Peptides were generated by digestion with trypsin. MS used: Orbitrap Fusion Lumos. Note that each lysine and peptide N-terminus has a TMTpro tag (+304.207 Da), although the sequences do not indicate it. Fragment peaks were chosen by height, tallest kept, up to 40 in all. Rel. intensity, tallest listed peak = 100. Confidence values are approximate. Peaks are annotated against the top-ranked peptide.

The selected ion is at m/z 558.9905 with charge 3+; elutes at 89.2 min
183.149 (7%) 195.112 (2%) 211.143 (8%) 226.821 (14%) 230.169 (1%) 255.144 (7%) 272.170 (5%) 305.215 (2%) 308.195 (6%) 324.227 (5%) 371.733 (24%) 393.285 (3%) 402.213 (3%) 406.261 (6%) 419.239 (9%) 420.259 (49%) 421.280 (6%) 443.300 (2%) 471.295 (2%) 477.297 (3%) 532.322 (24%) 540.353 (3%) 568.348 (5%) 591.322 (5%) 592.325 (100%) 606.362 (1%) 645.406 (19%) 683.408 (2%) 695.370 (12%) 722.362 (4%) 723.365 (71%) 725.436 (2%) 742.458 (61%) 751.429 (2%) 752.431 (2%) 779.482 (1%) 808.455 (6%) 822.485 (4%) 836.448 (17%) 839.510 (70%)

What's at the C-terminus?
The residue is arginine (R).

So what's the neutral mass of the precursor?
Mass (neutral) 1673.950 Da, computed as (m/z − 1.00728) × 3.

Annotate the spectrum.
272.170 y_2, 419.239 y_3, 532.322 y_4, 645.406 y_5, 742.458 y_6, 371.733 y_6++, 839.510 y_7, 420.259 y_7++, 406.261 b_1, 477.297 b_2, 592.325 b_3, 723.365 b_4, 836.448 b_5, 255.144 y_2-NH3, 402.213 y_3-NH3, 725.436 y_6-NH3, 822.485 y_7-NH3, 591.322 y_10-NH3++, 695.370 a_4, 808.455 a_5, 183.149 int IP-CO, 195.112 int PP, 211.143 int IP, 308.195 int IPP, 324.227 int PLL, 421.280 int IPPL, 471.295 int PLLF, 568.348 int PPLLF, 305.215 tag ion

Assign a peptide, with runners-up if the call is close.
TADMIPPLLFPR (99%)

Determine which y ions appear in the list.
y2, y3, y4, y5, y6 and y7.

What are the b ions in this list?
b1, b2, b3, b4 and b5.

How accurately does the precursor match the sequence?
Against the calculated m/z of 558.9906, the error is -0.2 ppm.

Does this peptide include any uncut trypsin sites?
There are none.